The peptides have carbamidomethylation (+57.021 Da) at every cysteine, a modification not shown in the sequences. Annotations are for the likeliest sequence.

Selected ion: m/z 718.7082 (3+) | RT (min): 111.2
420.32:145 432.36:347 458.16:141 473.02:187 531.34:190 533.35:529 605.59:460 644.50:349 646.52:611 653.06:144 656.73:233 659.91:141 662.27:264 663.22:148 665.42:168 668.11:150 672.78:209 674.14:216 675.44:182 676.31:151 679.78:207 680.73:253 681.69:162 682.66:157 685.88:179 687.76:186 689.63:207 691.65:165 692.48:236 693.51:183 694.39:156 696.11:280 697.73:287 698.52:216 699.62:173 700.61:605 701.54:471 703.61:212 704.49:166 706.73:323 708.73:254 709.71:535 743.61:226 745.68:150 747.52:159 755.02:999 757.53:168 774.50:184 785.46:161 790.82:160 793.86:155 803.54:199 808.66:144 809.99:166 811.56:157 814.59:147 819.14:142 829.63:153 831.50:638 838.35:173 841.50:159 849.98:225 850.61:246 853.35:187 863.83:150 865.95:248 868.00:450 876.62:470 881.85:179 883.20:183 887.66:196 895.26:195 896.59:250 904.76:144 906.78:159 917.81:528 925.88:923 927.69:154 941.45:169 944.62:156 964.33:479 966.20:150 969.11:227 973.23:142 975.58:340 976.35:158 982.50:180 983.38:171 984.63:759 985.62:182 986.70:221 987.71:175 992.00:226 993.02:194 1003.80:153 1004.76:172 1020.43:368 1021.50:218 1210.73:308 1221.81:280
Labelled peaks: 420.32 y(4), 533.35 y(5) +L, 646.52 y(6) +L, 831.50 y(8) +NA, 944.62 y(9) +L, 819.14 y(15) 2+, 876.62 y(16) 2+ +D, 975.58 y(18) 2+ +VV, 1210.73 b(11), 755.02 b(14) 2+ +LNA, 811.56 b(15) 2+ +L, 868.00 b(16) 2+ +L, 969.11 b(18) 2+ +DS, 1004.76 b(19) 2+ +A, 925.88 b(17) 2+ or y(17) 2+
ID: GFVVDYSNKEALNALLDSAK
ID confidence: firm, 99%
Mods: none; Molecular formula: C96H152N24O32; Monoisotopic mass: 2153.1004 Da; Precursor error: +1.1 ppm; Share of listed intensity explained: 25%; Bonds covered: 10 of 19; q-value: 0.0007; Neutral mass: 2153.103 Da; Residues whose order the peaks leave open: G1-F2, Y6-A11, N13-A14, D17-S18

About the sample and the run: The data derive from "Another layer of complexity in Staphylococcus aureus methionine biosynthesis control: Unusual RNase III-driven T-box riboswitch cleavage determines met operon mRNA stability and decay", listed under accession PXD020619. The sample was obtained from Staphylococcus aureus subsp. aureus str. Newman. Conditions of this sample: strain: Newman; material: cells; medium: chemically defined medium without methionine; treatment: methionine addition after methionine deprivation; dose: 10 mM methionine; time: 60 min after methionine addition; method: Orbitrap Elite, label-free. The proteins underwent trypsin digestion. Fragmentation = CID. Expect fragment mass errors of up to 0.5 m/z.